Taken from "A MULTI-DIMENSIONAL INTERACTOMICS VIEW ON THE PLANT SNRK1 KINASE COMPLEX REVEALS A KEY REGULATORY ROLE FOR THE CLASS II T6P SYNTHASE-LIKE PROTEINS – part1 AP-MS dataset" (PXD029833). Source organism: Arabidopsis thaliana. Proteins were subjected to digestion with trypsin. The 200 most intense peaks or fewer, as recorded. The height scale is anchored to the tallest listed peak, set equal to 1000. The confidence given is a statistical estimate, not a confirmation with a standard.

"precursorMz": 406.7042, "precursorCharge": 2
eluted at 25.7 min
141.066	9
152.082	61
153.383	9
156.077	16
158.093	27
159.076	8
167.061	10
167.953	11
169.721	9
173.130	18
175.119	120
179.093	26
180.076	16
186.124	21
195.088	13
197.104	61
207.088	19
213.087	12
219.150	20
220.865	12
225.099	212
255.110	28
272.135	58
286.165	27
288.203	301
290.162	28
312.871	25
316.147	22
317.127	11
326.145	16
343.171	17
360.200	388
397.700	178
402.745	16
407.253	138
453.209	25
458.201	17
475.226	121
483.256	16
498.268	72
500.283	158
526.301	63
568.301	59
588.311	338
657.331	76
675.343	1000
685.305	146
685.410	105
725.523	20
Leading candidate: HSLDANR (99%)
PTMs: none | Molecular formula: C32H53N13O12 | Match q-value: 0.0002 | Neutral mass: 811.394 Da | Order not shown by the fragments: A5-N6
Labelled peaks:
ion	m/z
y(1)-NH3	158.093
y(1)	175.119
a(2)	197.104
b(2)-H2O	207.088
b(2)	225.099
y(2)-NH3	272.135
y(3)-NH3	343.171
y(3)	360.200
parent-H2O++	397.700
b(4)	453.209
y(4)-NH3	458.201
y(4)	475.226
y(5)	588.311
y(6)-H2O	657.331
y(6)	675.343